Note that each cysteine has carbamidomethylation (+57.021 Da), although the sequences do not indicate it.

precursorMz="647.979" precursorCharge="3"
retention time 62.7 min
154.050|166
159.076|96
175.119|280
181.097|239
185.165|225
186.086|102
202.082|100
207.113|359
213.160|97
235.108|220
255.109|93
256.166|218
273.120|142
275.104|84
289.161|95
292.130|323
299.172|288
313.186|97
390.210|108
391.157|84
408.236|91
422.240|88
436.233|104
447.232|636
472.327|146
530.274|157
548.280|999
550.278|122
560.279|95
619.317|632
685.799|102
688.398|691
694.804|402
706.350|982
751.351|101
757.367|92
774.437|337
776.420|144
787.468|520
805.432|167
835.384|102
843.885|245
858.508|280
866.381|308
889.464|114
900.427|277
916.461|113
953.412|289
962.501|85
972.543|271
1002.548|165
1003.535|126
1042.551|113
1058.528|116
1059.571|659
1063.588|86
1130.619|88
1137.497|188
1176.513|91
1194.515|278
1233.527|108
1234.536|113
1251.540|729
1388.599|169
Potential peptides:
1. [+43.0058]-VLGQLHGGPSSCSATGTNR: likely
Observed mass: 1940.915 Da
Annotation:
* 175.119 = y1 +R
* 289.161 = y2 +N
* 390.210 = y3 +T
* 447.232 = y4 +G
* 548.280 = y5 +T
* 619.317 = y6 +A
* 706.350 = y7 +S
* 866.381 = y8 +C
* 953.412 = y9 +S
* 1137.497 = y11 +PS
* 1194.515 = y12 +G
* 1251.540 = y13 +G
* 1388.599 = y14 +H
* 694.804 = y14²⁺
* 751.351 = y15²⁺ +L
* 843.885 = y17²⁺ +GQ
* 900.427 = y18²⁺ +L
* 256.166 = b2 +[+43.0058]-VL
* 313.186 = b3 +G
* 805.432 = b8
* 530.274 = y5-H2O
* 1176.513 = y12-H2O
* 1233.527 = y13-H2O
* 685.799 = y14-H2O²⁺
* 159.076 = int(SA)
* 186.086 = int(GQ)
* 255.109 = int(GTN-H2O)
* 273.120 = int(GTN)
* 299.172 = int(LGQ)
* 436.233 = int(GQLH)
* 1234.536 = y13-H2O iso1

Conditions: Source organism: Homo sapiens. The sample: strain: OSU-CLL; material: cells; treatment: alkyne-tagged analog 19; time: 2 h; extract: click-chemistry biotin azide streptavidin pull-down, tryptic digest. Protein digestion was performed with trypsin. MS instrument: Orbitrap Fusion Lumos | fragmentation: HCD.